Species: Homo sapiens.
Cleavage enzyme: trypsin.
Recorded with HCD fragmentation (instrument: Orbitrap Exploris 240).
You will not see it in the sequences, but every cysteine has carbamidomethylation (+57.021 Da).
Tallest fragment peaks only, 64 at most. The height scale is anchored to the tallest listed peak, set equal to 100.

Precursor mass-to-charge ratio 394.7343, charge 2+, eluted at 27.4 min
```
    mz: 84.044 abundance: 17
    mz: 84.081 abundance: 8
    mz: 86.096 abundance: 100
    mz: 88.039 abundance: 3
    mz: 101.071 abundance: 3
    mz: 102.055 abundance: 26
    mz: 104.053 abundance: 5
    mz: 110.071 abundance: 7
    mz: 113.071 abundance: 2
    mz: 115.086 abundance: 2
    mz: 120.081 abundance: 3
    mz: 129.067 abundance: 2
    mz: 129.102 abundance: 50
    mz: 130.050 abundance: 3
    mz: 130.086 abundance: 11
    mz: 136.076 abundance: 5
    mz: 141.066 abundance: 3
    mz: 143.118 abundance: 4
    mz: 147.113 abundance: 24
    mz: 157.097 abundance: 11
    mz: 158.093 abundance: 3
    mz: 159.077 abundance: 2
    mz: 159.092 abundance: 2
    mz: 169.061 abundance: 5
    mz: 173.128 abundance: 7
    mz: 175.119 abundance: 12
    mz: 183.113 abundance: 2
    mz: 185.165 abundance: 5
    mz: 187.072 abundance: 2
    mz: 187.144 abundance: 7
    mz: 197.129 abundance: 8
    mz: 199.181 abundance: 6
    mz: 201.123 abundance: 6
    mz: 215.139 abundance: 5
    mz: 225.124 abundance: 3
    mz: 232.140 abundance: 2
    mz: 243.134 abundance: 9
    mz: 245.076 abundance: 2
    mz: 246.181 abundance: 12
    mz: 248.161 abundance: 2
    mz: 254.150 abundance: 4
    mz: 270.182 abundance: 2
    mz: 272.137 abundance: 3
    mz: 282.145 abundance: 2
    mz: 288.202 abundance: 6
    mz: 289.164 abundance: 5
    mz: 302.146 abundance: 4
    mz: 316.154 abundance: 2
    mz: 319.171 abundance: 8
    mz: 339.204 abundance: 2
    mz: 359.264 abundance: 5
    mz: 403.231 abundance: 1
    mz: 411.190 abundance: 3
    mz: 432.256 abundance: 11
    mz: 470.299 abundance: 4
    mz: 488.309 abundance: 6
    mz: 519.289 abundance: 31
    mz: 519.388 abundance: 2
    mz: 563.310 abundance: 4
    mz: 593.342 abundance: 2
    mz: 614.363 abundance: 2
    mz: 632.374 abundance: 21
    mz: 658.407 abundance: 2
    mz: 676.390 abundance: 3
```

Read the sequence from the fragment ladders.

The precursor ion (m/z 394.7343, charge 2+) has a neutral mass of 787.454 Da.

Take water plus a proton (19.018) as the start and read the y series from the C-terminus:
y1 175.119: +156.101 = R
y2 232.140: +57.021 = G
y3 319.171: +87.031 = S
y4 432.256: +113.085 = L/I
y5 519.289: +87.033 = S
y6 632.374: +113.085 = L/I
From the final y ion to the full peptide (MH+): 156.09 = a mass that would fit R, or G + V

b series from the N-terminal end, starting value H+ (1.007):
b? 157.097: +156.090 = a mass that would fit R, or G + V
b? 270.182: +113.085 = L/I
b? 470.299: +200.117 = a mass that would fit L/I + S, or T + V
Final b -> MH+ less water: 300.15 = an open gap

Reading, N- to C-terminus: <gap 156.090>LSLSGR (unresolved stretches are given as masses). L = Leu or Ile.

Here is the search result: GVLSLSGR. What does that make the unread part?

156.090 = GV (calculated 156.090)
The whole peptide comes to 787.455 Da, against 787.454 measured.

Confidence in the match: 99%
Peak assignments: L/I immonium (86.096); a2 (129.102); b2 (157.097); y1-NH3 (158.093); internal LS-CO (173.128); y1 (175.119); internal LS-H2O (183.113); internal LS (201.123); y2 (232.140); b3 (270.182); y3-NH3 (302.146); y3 (319.171); b4-H2O (339.204); y4 (432.256); b5 (470.299); y5 (519.289); y6-H2O (614.363); y6 (632.374)